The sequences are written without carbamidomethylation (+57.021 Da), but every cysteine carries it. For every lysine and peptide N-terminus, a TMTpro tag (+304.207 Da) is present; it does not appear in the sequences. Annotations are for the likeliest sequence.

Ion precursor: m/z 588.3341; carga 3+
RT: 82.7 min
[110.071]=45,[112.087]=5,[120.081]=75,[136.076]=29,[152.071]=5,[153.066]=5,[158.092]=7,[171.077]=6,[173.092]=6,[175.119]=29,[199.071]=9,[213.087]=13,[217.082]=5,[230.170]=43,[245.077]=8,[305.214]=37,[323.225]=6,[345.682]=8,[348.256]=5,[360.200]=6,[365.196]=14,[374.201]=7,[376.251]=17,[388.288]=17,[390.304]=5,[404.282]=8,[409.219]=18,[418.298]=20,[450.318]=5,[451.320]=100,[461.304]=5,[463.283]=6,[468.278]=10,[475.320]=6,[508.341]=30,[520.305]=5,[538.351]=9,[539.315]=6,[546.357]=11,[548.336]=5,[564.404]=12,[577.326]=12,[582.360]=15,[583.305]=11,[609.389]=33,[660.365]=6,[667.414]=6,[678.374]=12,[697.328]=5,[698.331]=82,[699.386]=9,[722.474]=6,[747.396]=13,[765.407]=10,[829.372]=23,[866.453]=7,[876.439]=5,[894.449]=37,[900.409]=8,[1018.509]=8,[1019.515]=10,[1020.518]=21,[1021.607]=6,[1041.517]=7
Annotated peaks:
- imm(F), 120.081
- tag ion, 305.214
- a1, 348.256
- b1, 376.251
- y1, 451.320
- b2, 463.283
- y2, 508.341
- b3, 520.305
- b4, 577.326
- y3, 609.389
- b5-H2O, 660.365
- b5, 678.374
- y4, 722.474
- b6-H2O, 747.396
- b6, 765.407
- a7, 866.453
- b7-H2O, 876.439
- b7, 894.449
- b8, 1041.517
Peptide call: ASGGTSEFITGK 0.99
Formula: C65[13C]14H129N15[15N]4O25 | Protein's organism: Homo sapiens | Neutral mass: 1761.980 Da | Order not shown by the fragments: none

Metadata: Sample organism: Homo sapiens. Digest: trypsin. Spectra from Orbitrap Exploris 480, fragmentation method HCD.